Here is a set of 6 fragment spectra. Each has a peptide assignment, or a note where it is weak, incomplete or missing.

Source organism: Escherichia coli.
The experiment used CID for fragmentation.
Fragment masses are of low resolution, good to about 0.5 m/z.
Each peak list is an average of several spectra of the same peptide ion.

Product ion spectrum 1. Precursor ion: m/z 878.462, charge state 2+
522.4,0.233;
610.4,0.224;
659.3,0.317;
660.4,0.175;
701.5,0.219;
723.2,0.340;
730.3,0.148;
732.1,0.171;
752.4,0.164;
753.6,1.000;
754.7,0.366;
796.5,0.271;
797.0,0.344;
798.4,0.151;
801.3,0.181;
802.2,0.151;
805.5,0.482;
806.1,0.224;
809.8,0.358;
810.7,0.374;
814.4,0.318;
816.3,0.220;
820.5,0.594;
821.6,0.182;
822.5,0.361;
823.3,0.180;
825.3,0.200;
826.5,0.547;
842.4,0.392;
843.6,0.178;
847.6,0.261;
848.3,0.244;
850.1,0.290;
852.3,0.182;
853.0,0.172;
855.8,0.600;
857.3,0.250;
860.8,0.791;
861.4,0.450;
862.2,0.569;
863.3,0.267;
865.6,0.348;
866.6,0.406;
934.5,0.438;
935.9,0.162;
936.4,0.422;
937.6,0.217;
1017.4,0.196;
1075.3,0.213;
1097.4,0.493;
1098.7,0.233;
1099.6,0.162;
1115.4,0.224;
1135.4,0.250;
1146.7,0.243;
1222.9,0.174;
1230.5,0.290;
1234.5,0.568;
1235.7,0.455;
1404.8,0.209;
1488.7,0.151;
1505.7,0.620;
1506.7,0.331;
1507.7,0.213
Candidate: HITGLHYNPITNTFK [0.99]
Calculated mass: 1754.9104 Da | Order not fixed by the main ion series: G4-L5, T11-F14
Fragment ions:
522.4,0.233 b5;
610.4,0.224 y5;
659.3,0.317 b6;
660.4,0.175 b6+i;
701.5,0.219 ?;
723.2,0.340 y6;
730.3,0.148 ?;
732.1,0.171 ?;
752.4,0.164 ?;
753.6,1.000 y13(2+);
754.7,0.366 ?;
796.5,0.271 ?;
797.0,0.344 ?;
798.4,0.151 ?;
801.3,0.181 ?;
802.2,0.151 ?;
805.5,0.482 b14(2+);
806.1,0.224 ?;
809.8,0.358 y14(2+);
810.7,0.374 ?;
814.4,0.318 ?;
816.3,0.220 ?;
820.5,0.594 y7;
821.6,0.182 y7+i;
822.5,0.361 b7;
823.3,0.180 ?;
825.3,0.200 ?;
826.5,0.547 ?;
842.4,0.392 ?;
843.6,0.178 ?;
847.6,0.261 ?;
848.3,0.244 ?;
850.1,0.290 ?;
852.3,0.182 ?;
853.0,0.172 ?;
855.8,0.600 ?;
857.3,0.250 ?;
860.8,0.791 ?;
861.4,0.450 ?;
862.2,0.569 ?;
863.3,0.267 ?;
865.6,0.348 ?;
866.6,0.406 ?;
934.5,0.438 y8;
935.9,0.162 ?;
936.4,0.422 b8;
937.6,0.217 b8+i;
1017.4,0.196 ?;
1075.3,0.213 ?;
1097.4,0.493 y9;
1098.7,0.233 ?;
1099.6,0.162 ?;
1115.4,0.224 ?;
1135.4,0.250 ?;
1146.7,0.243 b10;
1222.9,0.174 ?;
1230.5,0.290 b11-17;
1234.5,0.568 y10;
1235.7,0.455 y10+i;
1404.8,0.209 y12;
1488.7,0.151 y13-17;
1505.7,0.620 y13;
1506.7,0.331 y13+i;
1507.7,0.213 ?

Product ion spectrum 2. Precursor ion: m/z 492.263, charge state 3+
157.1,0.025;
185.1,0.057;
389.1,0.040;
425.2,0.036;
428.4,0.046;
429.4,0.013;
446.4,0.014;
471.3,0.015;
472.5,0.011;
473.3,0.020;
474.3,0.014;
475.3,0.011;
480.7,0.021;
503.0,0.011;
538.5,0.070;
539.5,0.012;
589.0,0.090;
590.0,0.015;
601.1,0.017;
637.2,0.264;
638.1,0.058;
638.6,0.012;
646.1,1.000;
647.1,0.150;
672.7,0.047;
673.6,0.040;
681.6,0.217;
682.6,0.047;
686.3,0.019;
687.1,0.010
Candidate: LANTAIDSDKVAEK [0.99]
Calculated mass: 1473.7675 Da | Order not fixed by the main ion series: A5-D7, S8-K14
Fragment ions:
157.1,0.025 a2;
185.1,0.057 b2;
389.1,0.040 y7(2+);
425.2,0.036 ?;
428.4,0.046 y4-18;
429.4,0.013 y4-18+i;
446.4,0.014 ?;
471.3,0.015 ?;
472.5,0.011 ?;
473.3,0.020 ?;
474.3,0.014 ?;
475.3,0.011 ?;
480.7,0.021 ?;
503.0,0.011 ?;
538.5,0.070 y10(2+);
539.5,0.012 ?;
589.0,0.090 y11(2+);
590.0,0.015 ?;
601.1,0.017 ?;
637.2,0.264 y12-18(2+) or y12-17(2+);
638.1,0.058 ?;
638.6,0.012 ?;
646.1,1.000 y12(2+);
647.1,0.150 ?;
672.7,0.047 ?;
673.6,0.040 ?;
681.6,0.217 y13(2+);
682.6,0.047 ?;
686.3,0.019 ?;
687.1,0.010 ?

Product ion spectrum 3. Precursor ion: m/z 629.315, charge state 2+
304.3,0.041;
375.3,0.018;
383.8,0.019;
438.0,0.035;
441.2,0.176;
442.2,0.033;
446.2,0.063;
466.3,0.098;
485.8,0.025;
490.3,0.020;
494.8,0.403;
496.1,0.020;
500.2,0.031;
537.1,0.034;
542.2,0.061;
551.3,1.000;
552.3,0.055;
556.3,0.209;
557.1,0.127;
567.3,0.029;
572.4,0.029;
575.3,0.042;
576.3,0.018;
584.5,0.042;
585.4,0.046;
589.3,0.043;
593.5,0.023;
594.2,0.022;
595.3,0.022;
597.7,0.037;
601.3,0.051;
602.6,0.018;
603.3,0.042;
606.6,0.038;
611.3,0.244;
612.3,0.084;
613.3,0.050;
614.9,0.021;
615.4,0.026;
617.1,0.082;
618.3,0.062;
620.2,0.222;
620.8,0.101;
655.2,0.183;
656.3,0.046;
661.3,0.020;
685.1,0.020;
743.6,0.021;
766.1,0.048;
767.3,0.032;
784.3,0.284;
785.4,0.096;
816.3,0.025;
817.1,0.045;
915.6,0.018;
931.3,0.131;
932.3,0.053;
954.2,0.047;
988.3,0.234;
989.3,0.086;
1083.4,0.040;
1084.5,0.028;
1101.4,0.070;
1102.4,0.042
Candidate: GVLGFEVDHER [0.99]
Calculated mass: 1256.6149 Da | Order not fixed by the main ion series: G1-V2, H9-R11
Fragment ions:
304.3,0.041 ?;
375.3,0.018 ?;
383.8,0.019 ?;
438.0,0.035 ?;
441.2,0.176 y3;
442.2,0.033 y3+i;
446.2,0.063 a5;
466.3,0.098 y7(2+);
485.8,0.025 ?;
490.3,0.020 ?;
494.8,0.403 y8(2+);
496.1,0.020 ?;
500.2,0.031 ?;
537.1,0.034 ?;
542.2,0.061 ?;
551.3,1.000 y9(2+);
552.3,0.055 ?;
556.3,0.209 y4;
557.1,0.127 ?;
567.3,0.029 ?;
572.4,0.029 ?;
575.3,0.042 ?;
576.3,0.018 ?;
584.5,0.042 ?;
585.4,0.046 ?;
589.3,0.043 ?;
593.5,0.023 ?;
594.2,0.022 ?;
595.3,0.022 ?;
597.7,0.037 ?;
601.3,0.051 ?;
602.6,0.018 ?;
603.3,0.042 b6;
606.6,0.038 ?;
611.3,0.244 ?;
612.3,0.084 ?;
613.3,0.050 ?;
614.9,0.021 ?;
615.4,0.026 ?;
617.1,0.082 ?;
618.3,0.062 ?;
620.2,0.222 precursor-18(2+);
620.8,0.101 ?;
655.2,0.183 y5;
656.3,0.046 y5+i;
661.3,0.020 ?;
685.1,0.020 ?;
743.6,0.021 ?;
766.1,0.048 ?;
767.3,0.032 ?;
784.3,0.284 y6;
785.4,0.096 y6+i;
816.3,0.025 ?;
817.1,0.045 ?;
915.6,0.018 ?;
931.3,0.131 y7;
932.3,0.053 y7+i;
954.2,0.047 ?;
988.3,0.234 y8;
989.3,0.086 y8+i;
1083.4,0.040 ?;
1084.5,0.028 ?;
1101.4,0.070 y9;
1102.4,0.042 y9+i

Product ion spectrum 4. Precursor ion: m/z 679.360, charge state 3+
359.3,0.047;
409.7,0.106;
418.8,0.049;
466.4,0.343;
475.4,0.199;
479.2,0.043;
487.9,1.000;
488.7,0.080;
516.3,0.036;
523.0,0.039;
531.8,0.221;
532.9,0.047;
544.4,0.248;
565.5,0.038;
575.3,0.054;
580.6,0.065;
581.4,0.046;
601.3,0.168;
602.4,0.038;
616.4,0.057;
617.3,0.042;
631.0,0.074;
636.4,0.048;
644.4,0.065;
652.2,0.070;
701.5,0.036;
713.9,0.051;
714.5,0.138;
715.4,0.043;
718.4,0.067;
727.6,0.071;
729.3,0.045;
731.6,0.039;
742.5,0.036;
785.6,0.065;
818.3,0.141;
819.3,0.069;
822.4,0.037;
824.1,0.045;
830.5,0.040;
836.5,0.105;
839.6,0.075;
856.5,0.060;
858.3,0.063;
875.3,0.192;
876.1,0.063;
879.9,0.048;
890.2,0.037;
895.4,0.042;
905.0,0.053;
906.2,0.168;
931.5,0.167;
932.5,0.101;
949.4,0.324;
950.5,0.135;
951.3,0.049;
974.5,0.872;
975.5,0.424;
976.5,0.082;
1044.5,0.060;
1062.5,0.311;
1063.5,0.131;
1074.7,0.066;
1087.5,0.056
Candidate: M[+15.9949]QTVMQTLLPYLNQALR [0.70]; else MQTVM[+15.9949]QTLLPYLNQALR [0.25]
Fragment ions, assuming the first:
359.3,0.047 y3;
409.7,0.106 ?;
418.8,0.049 ?;
466.4,0.343 b8-18(2+);
475.4,0.199 b8(2+);
479.2,0.043 ?;
487.9,1.000 y8(2+);
488.7,0.080 ?;
516.3,0.036 ?;
523.0,0.039 ?;
531.8,0.221 b9(2+);
532.9,0.047 ?;
544.4,0.248 y9(2+);
565.5,0.038 ?;
575.3,0.054 ?;
580.6,0.065 ?;
581.4,0.046 ?;
601.3,0.168 y5;
602.4,0.038 y5+i;
616.4,0.057 ?;
617.3,0.042 ?;
631.0,0.074 ?;
636.4,0.048 ?;
644.4,0.065 ?;
652.2,0.070 ?;
701.5,0.036 ?;
713.9,0.051 ?;
714.5,0.138 y6;
715.4,0.043 ?;
718.4,0.067 ?;
727.6,0.071 ?;
729.3,0.045 ?;
731.6,0.039 ?;
742.5,0.036 ?;
785.6,0.065 ?;
818.3,0.141 b7-18;
819.3,0.069 ?;
822.4,0.037 ?;
824.1,0.045 ?;
830.5,0.040 ?;
836.5,0.105 ?;
839.6,0.075 ?;
856.5,0.060 ?;
858.3,0.063 ?;
875.3,0.192 b15(2+);
876.1,0.063 ?;
879.9,0.048 ?;
890.2,0.037 ?;
895.4,0.042 ?;
905.0,0.053 ?;
906.2,0.168 ?;
931.5,0.167 b16(2+);
932.5,0.101 ?;
949.4,0.324 b8;
950.5,0.135 b8+i;
951.3,0.049 ?;
974.5,0.872 y8;
975.5,0.424 y8+i;
976.5,0.082 ?;
1044.5,0.060 b9-18;
1062.5,0.311 b9;
1063.5,0.131 b9+i;
1074.7,0.066 ?;
1087.5,0.056 y9

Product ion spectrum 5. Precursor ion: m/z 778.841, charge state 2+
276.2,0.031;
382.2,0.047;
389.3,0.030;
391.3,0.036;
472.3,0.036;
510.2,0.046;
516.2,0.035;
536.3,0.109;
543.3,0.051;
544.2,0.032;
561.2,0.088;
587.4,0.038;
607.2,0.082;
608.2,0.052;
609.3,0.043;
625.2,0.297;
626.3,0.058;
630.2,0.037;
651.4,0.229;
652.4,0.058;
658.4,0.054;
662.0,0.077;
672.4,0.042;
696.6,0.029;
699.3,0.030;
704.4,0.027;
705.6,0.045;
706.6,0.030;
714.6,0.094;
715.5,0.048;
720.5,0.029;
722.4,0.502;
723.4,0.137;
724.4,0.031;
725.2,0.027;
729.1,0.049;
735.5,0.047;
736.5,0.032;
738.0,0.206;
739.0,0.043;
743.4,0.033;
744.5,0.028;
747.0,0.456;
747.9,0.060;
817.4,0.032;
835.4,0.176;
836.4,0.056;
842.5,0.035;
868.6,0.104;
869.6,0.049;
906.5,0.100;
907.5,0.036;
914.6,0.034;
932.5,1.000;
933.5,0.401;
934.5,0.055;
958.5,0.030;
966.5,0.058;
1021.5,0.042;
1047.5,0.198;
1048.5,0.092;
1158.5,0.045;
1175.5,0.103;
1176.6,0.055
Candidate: M[+15.9949]SM[+15.9949]QDPIADM[+15.9949]LTR [0.99]
Calculated mass: 1555.6681 Da | Order not fixed by the main ion series: M1-M3, T12-R13
Fragment ions:
276.2,0.031 y2;
382.2,0.047 b3;
389.3,0.030 y3;
391.3,0.036 ?;
472.3,0.036 ?;
510.2,0.046 b4;
516.2,0.035 ?;
536.3,0.109 y4;
543.3,0.051 ?;
544.2,0.032 ?;
561.2,0.088 ?;
587.4,0.038 ?;
607.2,0.082 b5-18;
608.2,0.052 ?;
609.3,0.043 ?;
625.2,0.297 b5;
626.3,0.058 b5+i;
630.2,0.037 ?;
651.4,0.229 y5;
652.4,0.058 y5+i;
658.4,0.054 ?;
662.0,0.077 ?;
672.4,0.042 ?;
696.6,0.029 ?;
699.3,0.030 ?;
704.4,0.027 ?;
705.6,0.045 ?;
706.6,0.030 ?;
714.6,0.094 ?;
715.5,0.048 ?;
720.5,0.029 ?;
722.4,0.502 y6;
723.4,0.137 y6+i;
724.4,0.031 ?;
725.2,0.027 ?;
729.1,0.049 ?;
735.5,0.047 ?;
736.5,0.032 ?;
738.0,0.206 ?;
739.0,0.043 ?;
743.4,0.033 ?;
744.5,0.028 ?;
747.0,0.456 ?;
747.9,0.060 ?;
817.4,0.032 ?;
835.4,0.176 y7;
836.4,0.056 y7+i;
842.5,0.035 ?;
868.6,0.104 ?;
869.6,0.049 ?;
906.5,0.100 b8;
907.5,0.036 b8+i;
914.6,0.034 ?;
932.5,1.000 y8;
933.5,0.401 y8+i;
934.5,0.055 ?;
958.5,0.030 ?;
966.5,0.058 ?;
1021.5,0.042 b9;
1047.5,0.198 y9;
1048.5,0.092 y9+i;
1158.5,0.045 y10-17;
1175.5,0.103 y10;
1176.6,0.055 y10+i

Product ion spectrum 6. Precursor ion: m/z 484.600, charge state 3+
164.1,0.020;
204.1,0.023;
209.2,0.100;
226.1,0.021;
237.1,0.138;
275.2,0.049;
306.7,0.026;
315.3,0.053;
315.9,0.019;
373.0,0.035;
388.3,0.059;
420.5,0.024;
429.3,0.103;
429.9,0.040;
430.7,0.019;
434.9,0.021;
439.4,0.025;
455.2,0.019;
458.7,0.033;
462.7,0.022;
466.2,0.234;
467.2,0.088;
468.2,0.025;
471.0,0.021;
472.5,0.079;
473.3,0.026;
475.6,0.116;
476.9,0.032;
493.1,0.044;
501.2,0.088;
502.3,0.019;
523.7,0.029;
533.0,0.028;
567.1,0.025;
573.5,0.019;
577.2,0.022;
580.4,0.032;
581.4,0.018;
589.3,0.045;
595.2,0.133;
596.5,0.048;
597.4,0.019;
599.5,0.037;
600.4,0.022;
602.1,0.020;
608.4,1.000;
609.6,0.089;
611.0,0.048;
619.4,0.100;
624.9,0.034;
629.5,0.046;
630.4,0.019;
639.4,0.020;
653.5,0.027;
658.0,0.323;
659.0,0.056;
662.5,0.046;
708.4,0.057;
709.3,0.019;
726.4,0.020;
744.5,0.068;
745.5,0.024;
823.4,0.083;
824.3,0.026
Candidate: HVGGDELDKLLAGK [0.99]
Calculated mass: 1450.7780 Da | Order not fixed by the main ion series: G3-D5
Fragment ions:
164.1,0.020 ?;
204.1,0.023 y2;
209.2,0.100 a2;
226.1,0.021 ?;
237.1,0.138 b2;
275.2,0.049 y3;
306.7,0.026 ?;
315.3,0.053 ?;
315.9,0.019 ?;
373.0,0.035 ?;
388.3,0.059 y4;
420.5,0.024 ?;
429.3,0.103 y8(2+);
429.9,0.040 ?;
430.7,0.019 ?;
434.9,0.021 ?;
439.4,0.025 ?;
455.2,0.019 ?;
458.7,0.033 ?;
462.7,0.022 ?;
466.2,0.234 b5;
467.2,0.088 b5+i;
468.2,0.025 ?;
471.0,0.021 ?;
472.5,0.079 ?;
473.3,0.026 ?;
475.6,0.116 ?;
476.9,0.032 ?;
493.1,0.044 ?;
501.2,0.088 y5;
502.3,0.019 y5+i;
523.7,0.029 ?;
533.0,0.028 b10(2+);
567.1,0.025 ?;
573.5,0.019 ?;
577.2,0.022 ?;
580.4,0.032 ?;
581.4,0.018 ?;
589.3,0.045 b11(2+);
595.2,0.133 b6;
596.5,0.048 ?;
597.4,0.019 ?;
599.5,0.037 ?;
600.4,0.022 ?;
602.1,0.020 ?;
608.4,1.000 y12(2+);
609.6,0.089 ?;
611.0,0.048 ?;
619.4,0.100 ?;
624.9,0.034 b12(2+);
629.5,0.046 y6;
630.4,0.019 y6+i;
639.4,0.020 ?;
653.5,0.027 b13(2+);
658.0,0.323 y13(2+);
659.0,0.056 ?;
662.5,0.046 ?;
708.4,0.057 b7;
709.3,0.019 b7+i;
726.4,0.020 ?;
744.5,0.068 y7;
745.5,0.024 y7+i;
823.4,0.083 b8;
824.3,0.026 b8+i